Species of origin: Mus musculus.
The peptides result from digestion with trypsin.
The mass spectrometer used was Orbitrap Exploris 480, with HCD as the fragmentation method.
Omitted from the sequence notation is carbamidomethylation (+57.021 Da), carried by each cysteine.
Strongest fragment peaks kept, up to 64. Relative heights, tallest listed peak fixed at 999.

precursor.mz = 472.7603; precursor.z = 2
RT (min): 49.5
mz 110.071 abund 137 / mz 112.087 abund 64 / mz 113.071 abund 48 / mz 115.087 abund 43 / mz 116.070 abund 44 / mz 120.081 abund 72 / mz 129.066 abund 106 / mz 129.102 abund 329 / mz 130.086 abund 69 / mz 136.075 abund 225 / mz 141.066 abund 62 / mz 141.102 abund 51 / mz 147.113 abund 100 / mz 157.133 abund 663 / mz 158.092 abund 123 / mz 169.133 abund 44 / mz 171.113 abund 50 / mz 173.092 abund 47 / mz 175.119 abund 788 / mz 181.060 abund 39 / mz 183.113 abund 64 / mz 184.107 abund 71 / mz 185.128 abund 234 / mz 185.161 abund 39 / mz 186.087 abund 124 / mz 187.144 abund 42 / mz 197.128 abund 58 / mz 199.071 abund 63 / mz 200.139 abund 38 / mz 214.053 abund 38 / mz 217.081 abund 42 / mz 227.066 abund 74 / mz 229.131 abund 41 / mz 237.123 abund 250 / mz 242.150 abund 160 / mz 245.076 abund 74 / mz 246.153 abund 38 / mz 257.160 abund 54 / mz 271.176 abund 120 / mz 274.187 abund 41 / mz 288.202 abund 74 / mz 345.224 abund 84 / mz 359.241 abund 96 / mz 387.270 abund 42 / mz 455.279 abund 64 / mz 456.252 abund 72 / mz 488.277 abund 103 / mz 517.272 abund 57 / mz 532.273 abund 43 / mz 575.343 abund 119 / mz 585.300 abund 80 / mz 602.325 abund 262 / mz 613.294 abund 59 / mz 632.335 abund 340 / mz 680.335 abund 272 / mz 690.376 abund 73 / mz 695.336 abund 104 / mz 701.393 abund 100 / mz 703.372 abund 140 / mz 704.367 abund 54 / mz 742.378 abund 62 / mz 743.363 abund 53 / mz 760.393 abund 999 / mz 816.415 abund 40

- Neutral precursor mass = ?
  With 1.00728 as the proton mass, (m/z − 1.00728) × 2 = 943.506 Da.

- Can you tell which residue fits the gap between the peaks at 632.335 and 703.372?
  Between the peaks lies a gap of 71.037, matching alanine (A), for which the residue mass is 71.037.

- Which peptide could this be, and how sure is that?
  ALGAGTEVAR 0.99

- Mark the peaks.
  y8 (760.393) | y1 (175.119) | a2 (157.133) | y6 (632.335) | b2 (185.128) | b3 (242.150) | y7 (703.372) | internal-GAG (186.087) | y1-NH3 (158.092) | internal-GA (129.066) | y3 (345.224) | y4-H2O (456.252) | R-NH3 immonium (112.087) | y8-H2O (742.378) | y8-NH3 (743.363) | internal-LG (171.113) | y2-NH3 (229.131) | y2 (246.153)